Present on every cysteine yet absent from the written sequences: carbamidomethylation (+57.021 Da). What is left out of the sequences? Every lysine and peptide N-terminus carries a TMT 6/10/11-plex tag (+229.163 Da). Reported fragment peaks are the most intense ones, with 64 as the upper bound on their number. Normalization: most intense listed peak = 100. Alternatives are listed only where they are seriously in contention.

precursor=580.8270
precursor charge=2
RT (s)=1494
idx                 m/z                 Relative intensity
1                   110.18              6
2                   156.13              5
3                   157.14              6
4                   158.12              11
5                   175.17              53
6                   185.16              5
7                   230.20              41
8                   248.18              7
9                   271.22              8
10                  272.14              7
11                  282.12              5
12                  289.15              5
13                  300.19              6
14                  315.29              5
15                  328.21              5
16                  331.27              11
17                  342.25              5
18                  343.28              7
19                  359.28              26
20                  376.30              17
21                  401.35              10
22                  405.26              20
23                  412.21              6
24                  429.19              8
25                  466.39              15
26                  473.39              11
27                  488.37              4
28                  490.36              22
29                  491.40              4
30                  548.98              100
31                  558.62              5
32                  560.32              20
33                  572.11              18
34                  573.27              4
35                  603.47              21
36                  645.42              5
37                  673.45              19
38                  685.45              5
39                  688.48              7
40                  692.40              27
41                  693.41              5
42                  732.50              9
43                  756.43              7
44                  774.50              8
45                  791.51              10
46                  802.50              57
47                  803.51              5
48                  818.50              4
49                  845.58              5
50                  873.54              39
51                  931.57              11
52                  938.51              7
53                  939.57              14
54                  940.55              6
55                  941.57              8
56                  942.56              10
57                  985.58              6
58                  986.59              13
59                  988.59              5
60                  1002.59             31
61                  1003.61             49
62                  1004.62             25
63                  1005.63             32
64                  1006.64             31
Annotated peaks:
175.17 → y1 +R
488.37 → y4 +EAI
688.48 → y6 +SL
802.50 → y7 +N
473.39 → b2 +EN
560.32 → b3 +S
673.45 → b4 +L
873.54 → b6 +EA
986.59 → b7 +I
157.14 → y1-H2O
158.12 → y1-NH3
271.22 → y2-NH3
342.25 → y3-NH3
331.27 → a1
645.42 → a4
774.50 → a5
845.58 → a6
359.28 → b1 or y3
572.11 → parent-H2O²⁺
803.51 → y7 M+1
Leading candidate: ENSLEAIR (almost certain, 99%)
Mods: only the fixed ones; Molecular formula: C46[13C]4H86N13[15N]O17; Calculated mass: 1159.6400 Da; Matched intensity: 34%; Backbone bonds with an ion: 6 of 7; Taxon: Homo sapiens; Measured neutral mass: 1159.639 Da; Residues the ladder does not order: E5-A6

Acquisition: Source organism: Homo sapiens. Digest: trypsin. The mass spectrometer used was Orbitrap Fusion, with HCD as the fragmentation method. Fragment tolerance: 0.5 m/z.